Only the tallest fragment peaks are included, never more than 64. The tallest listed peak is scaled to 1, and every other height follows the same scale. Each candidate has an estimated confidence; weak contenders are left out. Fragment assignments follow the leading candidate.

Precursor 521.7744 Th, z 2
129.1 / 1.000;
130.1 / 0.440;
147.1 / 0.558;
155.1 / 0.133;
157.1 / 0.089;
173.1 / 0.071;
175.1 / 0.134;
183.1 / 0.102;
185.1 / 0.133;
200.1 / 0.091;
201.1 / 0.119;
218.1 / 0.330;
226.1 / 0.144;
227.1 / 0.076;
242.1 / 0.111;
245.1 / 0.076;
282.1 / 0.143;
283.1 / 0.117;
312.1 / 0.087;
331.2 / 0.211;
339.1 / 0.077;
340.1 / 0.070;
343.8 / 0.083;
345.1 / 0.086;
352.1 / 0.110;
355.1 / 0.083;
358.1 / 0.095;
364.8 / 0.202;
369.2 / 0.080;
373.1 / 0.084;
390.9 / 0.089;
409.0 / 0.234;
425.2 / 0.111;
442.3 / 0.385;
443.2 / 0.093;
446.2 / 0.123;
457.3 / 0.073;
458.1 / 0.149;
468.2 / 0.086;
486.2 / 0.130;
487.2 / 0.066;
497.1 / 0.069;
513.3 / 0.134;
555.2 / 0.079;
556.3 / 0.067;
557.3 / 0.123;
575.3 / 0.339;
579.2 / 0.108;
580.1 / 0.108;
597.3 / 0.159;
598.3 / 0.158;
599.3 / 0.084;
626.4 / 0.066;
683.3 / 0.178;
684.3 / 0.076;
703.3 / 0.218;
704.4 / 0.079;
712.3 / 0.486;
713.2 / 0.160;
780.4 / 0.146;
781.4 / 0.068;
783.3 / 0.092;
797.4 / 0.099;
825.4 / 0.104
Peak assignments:
147.1 y1
218.1 y2
331.2 y3
446.2 y4
575.3 y5
703.3 y6
352.1 y6^2
409.0 y7^2
340.1 b3
468.2 b4
597.3 b5
712.3 b6
825.4 b7
129.1 y1-18
200.1 y2-18
201.1 y2-17
557.3 y5-18
457.3 y8-18^2
579.2 b5-18
312.1 a3
797.4 a7
704.4 y6 isotope
713.2 b6 isotope
Shortlist: {"[-17.0265]-QDIKEDIAK": "99%"}
Modifications: ammonia loss on the N-terminus
Monoisotopic mass: 1041.5342 Da
Precursor error: +0.0 ppm
Bonds covered: 7 of 8
Residues the ladder does not order: Q1-D2

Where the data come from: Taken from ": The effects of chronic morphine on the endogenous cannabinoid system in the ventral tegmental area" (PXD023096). Sample: Rattus norvegicus. Conditions of this sample: strain: Sprague Dawley; material: ventral tegmental area tissue; extract: RIPA lysate, SDS-PAGE in-gel trypsin digest. Note that the instrument was Orbitrap Fusion Lumos. MS2 resolution: low (0.5 m/z tolerance).